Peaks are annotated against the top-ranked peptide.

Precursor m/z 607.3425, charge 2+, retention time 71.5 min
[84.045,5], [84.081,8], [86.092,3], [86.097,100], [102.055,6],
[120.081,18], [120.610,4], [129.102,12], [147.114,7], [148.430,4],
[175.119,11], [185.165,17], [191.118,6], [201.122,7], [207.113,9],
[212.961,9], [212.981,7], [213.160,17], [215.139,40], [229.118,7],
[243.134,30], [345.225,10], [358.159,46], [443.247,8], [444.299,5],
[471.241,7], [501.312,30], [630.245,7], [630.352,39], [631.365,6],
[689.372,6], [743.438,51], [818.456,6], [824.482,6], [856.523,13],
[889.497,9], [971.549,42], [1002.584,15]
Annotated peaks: 175.119 y1; 345.225 y3; 444.299 y4; 501.312 y5; 630.352 y6; 743.438 y7; 856.523 y8; 971.549 y9; 243.134 b2; 358.159 b3; 471.241 b4; 215.139 a2; 443.247 a4; 201.122 internal-DI-CO; 229.118 internal-DI; 84.045 immonium E-H2O; 86.097 immonium L/I; 102.055 immonium E
Call: LEDILEGVGLR
Estimated confidence: 99%
Bonds covered: 8 of 10
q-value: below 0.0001
Source protein: Haloacid dehalogenase-like hydrolase domain-containing protein 3 (HDHD3, Q5E9D6)
Neutral mass: 1212.670 Da

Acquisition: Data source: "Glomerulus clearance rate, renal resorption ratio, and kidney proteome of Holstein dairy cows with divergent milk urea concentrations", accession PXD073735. The sample was taken from Bos taurus. Proteolysis: trypsin. Spectrometer: Q Exactive HF.